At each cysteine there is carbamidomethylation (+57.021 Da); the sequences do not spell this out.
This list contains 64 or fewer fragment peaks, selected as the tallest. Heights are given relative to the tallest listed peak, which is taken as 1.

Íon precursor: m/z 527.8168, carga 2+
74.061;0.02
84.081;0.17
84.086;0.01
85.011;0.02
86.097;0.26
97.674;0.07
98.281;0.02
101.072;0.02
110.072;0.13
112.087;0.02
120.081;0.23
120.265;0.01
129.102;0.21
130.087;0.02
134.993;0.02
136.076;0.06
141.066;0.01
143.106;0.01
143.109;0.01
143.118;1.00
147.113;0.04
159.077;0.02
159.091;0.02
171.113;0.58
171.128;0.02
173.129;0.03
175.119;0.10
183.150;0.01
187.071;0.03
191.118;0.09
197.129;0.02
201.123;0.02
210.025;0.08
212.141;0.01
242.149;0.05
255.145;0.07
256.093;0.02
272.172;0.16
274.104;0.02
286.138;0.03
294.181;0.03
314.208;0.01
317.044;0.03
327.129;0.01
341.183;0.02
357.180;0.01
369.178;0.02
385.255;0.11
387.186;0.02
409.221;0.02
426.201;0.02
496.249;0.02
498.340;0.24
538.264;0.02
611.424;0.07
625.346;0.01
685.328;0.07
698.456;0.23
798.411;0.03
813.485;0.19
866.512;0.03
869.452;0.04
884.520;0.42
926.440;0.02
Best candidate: AVADSILLPR, 99%
PTMs: none
Formula: C47H83N13O14
Calculated monoisotopic mass: 1053.6182 Da
Error: +0.8 ppm
Matched intensity: 69%
Bond coverage: 8 of 9
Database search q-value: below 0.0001
Order not fixed by the main ion series: A1-V2
Peak assignments:
imm. L/I: 86.097
imm. R-NH3: 112.087
a2: 143.118
internal-AD-CO: 159.077
b2: 171.113
internal-SI-CO: 173.129
y1: 175.119
internal-AD: 187.071
internal-SI: 201.123
b3: 242.149
y2-NH3: 255.145
internal-ADS-H2O: 256.093
y2: 272.172
internal-ADS: 274.104
internal-VAD: 286.138
internal-SIL: 314.208
b4: 357.180
y3: 385.255
internal-ADSI: 387.186
b5-H2O: 426.201
y4: 498.340
y5: 611.424
y6: 698.456
y7: 813.485
y8-H2O: 866.512
y8: 884.520
Probable co-eluting peptide: AFKTEHALFEFSR, charge 3, m/z 528.27; its peaks: y3 409.221, y4 538.264, y5 685.328, y6 798.411, y7 869.452

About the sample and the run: The study's record names Leishmania tarentolae and Trypanosoma cruzi cruzi. Proteins were cut into peptides with trypsin. Fragment spectra were generated by HCD and measured on Q Exactive.